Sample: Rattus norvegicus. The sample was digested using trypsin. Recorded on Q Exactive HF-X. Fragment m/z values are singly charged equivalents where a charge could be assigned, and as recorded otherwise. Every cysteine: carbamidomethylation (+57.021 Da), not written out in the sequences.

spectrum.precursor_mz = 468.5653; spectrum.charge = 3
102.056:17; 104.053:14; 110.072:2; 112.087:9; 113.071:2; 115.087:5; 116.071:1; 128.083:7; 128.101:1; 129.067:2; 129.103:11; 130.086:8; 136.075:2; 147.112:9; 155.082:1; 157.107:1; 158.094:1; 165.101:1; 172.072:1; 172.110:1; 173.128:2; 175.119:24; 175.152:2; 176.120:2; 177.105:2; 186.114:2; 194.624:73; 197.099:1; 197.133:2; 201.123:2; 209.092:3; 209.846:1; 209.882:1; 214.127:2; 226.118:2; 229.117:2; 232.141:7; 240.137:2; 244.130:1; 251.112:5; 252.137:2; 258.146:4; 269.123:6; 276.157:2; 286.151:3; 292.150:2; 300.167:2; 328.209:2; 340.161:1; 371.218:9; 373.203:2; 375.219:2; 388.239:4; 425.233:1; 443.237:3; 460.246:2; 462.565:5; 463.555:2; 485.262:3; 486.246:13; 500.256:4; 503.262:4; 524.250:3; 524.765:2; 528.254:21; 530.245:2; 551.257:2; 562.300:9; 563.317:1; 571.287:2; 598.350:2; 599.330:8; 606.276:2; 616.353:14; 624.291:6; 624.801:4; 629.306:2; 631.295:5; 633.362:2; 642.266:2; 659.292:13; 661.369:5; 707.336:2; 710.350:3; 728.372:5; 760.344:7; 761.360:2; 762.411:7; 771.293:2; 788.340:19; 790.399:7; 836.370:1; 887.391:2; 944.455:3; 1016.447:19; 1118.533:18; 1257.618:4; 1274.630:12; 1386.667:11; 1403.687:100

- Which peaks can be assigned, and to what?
  175.12 y1 +R; 388.24 y3 +GR; 194.62 y3^2+; 503.26 y4 +D; 252.14 y4^2+; 616.35 y5 +L; 373.20 y6^2+ +E; 524.25 y9^2+ +NGM; 1118.53 y10 +A; 1274.63 y11 +R; 286.15 b2 +ER; 528.25 b5 +ANG; 659.29 b6 +M; 788.34 b7 +E; 1016.45 b9 +LD; 157.11 y1-H2O; 158.09 y1-NH3; 371.22 y3-NH3; 186.11 y3-NH3^2+; 485.26 y4-H2O; 486.25 y4-NH3; 598.35 y5-H2O; 599.33 y5-NH3; 300.17 y5-NH3^2+; 728.37 y6-NH3; 551.26 y10-NH3^2+; 1257.62 y11-NH3; 629.31 y11-NH3^2+; 269.12 b2-NH3; 340.16 b3-NH3; 642.27 b6-NH3; 606.28 b11-H2O^2+; 102.06 a1; 500.26 a5; 631.30 a6; 760.34 a7; 462.57 precursor-H2O^3+; 1403.69 precursor; 172.07 internal NG; 201.12 internal LD-CO; 229.12 internal LD; 104.05 imm(M); 112.09 imm(R-NH3); 176.12 y1 iso1

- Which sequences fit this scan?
  ERANGMELDGRR
Probability: 99%

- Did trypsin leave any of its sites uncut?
  Cleavage was missed after R2 and R11, for a total of 2.

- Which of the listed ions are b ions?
  b2, b5, b6, b7 and b9.